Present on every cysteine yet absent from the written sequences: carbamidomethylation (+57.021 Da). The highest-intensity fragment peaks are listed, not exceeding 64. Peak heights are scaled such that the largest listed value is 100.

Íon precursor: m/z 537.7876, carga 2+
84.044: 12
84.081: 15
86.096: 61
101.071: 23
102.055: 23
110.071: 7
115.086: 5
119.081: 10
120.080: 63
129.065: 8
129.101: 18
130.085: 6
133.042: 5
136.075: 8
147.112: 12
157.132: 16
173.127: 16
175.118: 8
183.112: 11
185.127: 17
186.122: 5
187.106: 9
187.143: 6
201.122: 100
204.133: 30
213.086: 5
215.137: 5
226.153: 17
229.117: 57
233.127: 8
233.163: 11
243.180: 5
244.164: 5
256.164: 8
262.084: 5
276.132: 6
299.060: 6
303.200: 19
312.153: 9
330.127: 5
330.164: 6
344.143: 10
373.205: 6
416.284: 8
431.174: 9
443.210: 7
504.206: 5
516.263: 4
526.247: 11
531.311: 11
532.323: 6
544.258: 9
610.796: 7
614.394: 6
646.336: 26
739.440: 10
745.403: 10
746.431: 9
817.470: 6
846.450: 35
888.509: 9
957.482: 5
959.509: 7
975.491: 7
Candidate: VETVDDLVGK (high, 99%)
PTMs: none
Mass error: +0.2 ppm
Cleavages seen: 9 of 9
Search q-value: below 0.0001
Protein match: Electron transfer flavoprotein subunit beta (ETFB, A0A671Y1S7)
Position in protein: 238-247
Organism: Sparus aurata
Measured neutral mass: 1073.561 Da
Residues whose order the peaks leave open: none
Fragment assignments:
ion	m/z
a2	201.12
immonium L/I	86.10
b2	229.12
y8	846.45
y2	204.13
y6	646.34
immonium E	102.06
y3	303.20
y1-H2O	129.10
immonium K-NH3	84.08
immonium E-H2O	84.04
y1	147.11
b5-H2O	526.25
y5	531.31
y7	745.40
internal DDL	344.14
b3-H2O	312.15
b5	544.26
y2-NH3	187.11
internal TVDD	431.17
y4	416.28
internal VDDL	443.21
y9	975.49
b3	330.16
y1-NH3	130.09
y7(2+)	373.21
y9-H2O	957.48
y2-H2O	186.12
internal VDD	330.13
a5	516.26

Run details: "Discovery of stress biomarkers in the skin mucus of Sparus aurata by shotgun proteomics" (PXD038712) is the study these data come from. Species of origin: Sparus aurata. Experimental condition: material: skin mucus; treatment: hypoxia. Protein digestion was performed with trypsin. The measurements were made on Q Exactive.